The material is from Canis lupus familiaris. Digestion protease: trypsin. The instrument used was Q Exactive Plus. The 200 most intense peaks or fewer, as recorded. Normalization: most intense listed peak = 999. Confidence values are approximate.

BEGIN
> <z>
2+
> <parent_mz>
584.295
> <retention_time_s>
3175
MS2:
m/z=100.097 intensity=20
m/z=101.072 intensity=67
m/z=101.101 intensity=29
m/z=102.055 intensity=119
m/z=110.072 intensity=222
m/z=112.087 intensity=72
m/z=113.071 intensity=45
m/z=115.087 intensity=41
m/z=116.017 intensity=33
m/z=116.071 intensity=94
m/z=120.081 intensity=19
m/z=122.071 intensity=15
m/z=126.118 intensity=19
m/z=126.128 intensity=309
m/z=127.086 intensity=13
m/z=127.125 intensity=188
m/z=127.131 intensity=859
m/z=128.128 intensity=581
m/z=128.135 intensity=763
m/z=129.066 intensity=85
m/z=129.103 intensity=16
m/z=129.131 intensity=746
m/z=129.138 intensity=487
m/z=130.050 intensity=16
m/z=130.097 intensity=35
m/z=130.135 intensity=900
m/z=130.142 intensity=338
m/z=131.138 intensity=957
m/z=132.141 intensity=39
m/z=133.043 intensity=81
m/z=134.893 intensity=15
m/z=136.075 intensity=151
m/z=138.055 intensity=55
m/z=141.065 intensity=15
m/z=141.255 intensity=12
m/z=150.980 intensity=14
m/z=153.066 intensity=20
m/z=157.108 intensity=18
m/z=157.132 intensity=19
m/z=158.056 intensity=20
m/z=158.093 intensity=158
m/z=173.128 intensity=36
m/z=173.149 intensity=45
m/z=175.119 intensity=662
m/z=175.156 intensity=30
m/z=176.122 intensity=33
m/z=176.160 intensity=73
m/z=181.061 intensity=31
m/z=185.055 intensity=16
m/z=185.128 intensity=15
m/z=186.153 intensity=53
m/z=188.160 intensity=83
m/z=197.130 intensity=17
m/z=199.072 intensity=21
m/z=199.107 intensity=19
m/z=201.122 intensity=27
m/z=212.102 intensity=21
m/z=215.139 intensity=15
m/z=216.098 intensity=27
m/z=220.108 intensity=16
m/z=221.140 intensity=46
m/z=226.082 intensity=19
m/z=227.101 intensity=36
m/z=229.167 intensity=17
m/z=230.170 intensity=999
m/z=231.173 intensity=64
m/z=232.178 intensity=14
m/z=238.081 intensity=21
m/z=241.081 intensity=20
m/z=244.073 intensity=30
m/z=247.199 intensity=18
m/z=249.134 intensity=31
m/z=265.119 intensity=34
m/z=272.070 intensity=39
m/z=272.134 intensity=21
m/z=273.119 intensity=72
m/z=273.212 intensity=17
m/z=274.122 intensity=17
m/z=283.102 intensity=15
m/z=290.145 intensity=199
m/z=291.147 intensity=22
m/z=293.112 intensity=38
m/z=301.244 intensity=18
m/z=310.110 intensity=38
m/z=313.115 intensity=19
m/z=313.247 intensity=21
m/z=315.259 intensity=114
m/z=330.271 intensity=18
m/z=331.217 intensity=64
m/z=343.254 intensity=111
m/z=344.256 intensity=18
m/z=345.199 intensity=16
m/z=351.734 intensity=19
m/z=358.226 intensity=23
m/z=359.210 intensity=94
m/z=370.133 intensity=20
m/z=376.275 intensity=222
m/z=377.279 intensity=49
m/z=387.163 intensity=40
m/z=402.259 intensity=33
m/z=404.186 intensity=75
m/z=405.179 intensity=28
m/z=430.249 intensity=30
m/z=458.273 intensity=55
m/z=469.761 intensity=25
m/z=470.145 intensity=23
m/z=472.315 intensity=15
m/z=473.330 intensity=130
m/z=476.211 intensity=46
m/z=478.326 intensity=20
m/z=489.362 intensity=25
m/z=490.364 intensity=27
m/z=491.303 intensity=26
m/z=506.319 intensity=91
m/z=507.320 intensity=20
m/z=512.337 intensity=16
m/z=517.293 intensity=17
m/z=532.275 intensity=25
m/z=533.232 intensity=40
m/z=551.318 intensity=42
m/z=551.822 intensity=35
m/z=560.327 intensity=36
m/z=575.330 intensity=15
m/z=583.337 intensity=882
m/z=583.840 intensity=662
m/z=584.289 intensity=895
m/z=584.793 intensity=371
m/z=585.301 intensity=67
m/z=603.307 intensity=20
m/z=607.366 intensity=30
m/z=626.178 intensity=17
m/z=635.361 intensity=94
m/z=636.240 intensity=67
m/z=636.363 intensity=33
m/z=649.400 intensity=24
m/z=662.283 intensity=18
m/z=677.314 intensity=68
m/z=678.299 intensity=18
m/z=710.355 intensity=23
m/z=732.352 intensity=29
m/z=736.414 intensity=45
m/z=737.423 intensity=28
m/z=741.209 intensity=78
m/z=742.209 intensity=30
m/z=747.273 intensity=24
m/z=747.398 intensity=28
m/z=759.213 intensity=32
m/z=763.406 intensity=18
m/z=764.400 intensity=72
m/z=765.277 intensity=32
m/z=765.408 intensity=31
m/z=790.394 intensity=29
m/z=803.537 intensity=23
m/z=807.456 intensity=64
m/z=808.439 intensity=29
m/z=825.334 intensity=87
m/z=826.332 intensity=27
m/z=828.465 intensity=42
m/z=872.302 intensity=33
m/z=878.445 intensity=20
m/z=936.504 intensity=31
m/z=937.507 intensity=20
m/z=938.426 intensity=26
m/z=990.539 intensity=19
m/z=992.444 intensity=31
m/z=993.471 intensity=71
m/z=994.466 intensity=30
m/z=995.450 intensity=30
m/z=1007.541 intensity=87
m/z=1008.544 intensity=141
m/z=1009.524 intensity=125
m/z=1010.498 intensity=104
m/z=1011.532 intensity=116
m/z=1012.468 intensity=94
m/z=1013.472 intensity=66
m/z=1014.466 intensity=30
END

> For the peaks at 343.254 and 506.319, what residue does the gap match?
Delta = 163.065; match: tyrosine (Y) (residue mass 163.063).

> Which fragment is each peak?
cleaved tag (230.17), tag reporter (131.14), tag reporter (130.14), tag reporter (127.13), tag reporter (128.14), tag reporter (129.13), y1 (175.12), tag reporter (128.13), tag reporter (129.14), tag reporter (130.14), tag reporter (126.13), y2 (290.15), tag reporter (127.13), y1-NH3 (158.09), Y immonium (136.08), E immonium (102.06), a1 (315.26), b1 (343.25), b3 (635.36), b2 (506.32), y6 (825.33), y3 (404.19), R-NH3 immonium (112.09), y2-NH3 (273.12), b4 (764.40), b6 (993.47), cleaved tag M+1 (231.17), y4 (533.23), y3-NH3 (387.16), tag reporter M+1 (132.14), y1 M+1 (176.12), b3 M+1 (636.36), b4 M+1 (765.41), b6 M+1 (994.47), a3 (607.37), y6 M+1 (826.33), y2 M+1 (291.15), y2-H2O (272.13), b5 (878.45), b2 M+1 (507.32), a2 (478.33), tag reporter (126.12), y1-H2O (157.11), b1 M+1 (344.26), y5 (662.28), y2-NH3 M+1 (274.12), cleaved tag M+2 (232.18)

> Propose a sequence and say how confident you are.
(tmt)-IYEENDR 99%

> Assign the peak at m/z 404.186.
The ion y3 gives the peak at m/z 404.186; it corresponds to the last 3 residues (NDR), charge 1+.